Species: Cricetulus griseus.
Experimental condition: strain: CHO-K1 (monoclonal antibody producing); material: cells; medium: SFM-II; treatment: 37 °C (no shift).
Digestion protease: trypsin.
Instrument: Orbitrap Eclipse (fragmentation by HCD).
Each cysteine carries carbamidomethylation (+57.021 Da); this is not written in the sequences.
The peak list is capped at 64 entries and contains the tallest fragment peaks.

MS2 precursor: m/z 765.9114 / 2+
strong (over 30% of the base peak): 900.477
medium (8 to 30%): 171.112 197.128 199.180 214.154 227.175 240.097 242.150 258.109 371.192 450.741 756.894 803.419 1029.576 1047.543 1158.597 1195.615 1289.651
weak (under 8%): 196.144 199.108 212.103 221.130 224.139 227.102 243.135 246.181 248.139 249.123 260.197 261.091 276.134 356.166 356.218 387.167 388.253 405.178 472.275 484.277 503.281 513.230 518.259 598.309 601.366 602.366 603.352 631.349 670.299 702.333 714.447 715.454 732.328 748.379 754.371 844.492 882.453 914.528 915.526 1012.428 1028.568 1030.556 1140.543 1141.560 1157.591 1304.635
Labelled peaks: y3 = 388.25; y4 = 503.28; y8 = 803.42; y9 = 900.48; y9^2 = 450.74; y10 = 1047.54; y12 = 1304.64; b2 = 227.18; b3 = 356.22; b4 = 484.28; b5 = 631.35; y9-H2O = 882.45; y11-H2O = 1157.59; a2 = 199.18; a5 = 603.35; p-H2O^2 = 756.89; int(PGG) = 212.10; int(EQ-H2O) = 240.10; int(LE) = 243.14; int(QF-CO) = 248.14; int(EQ) = 258.11; int(QF) = 276.13; int(LEQ) = 371.19; int(EQF-H2O) = 387.17; int(EQF) = 405.18; int(PGGSVD) = 513.23; int(LEQF) = 518.26
Best candidate: ILEQFPGGSVDLQK, probability 99%
PTMs: none; Chemical formula: C69H111N17O22; Share of listed intensity explained: 54%; Bonds covered: 7 of 13; Stretches of unproven order: G7-V10, L12-K14
Probable second peptide in the scan: QIMENAEINNIIK/2 at m/z 765.40, with b2 = 242.15; y2 = 260.20; y5 = 601.37; y6 = 714.45; y8 = 914.53; y9 = 1028.57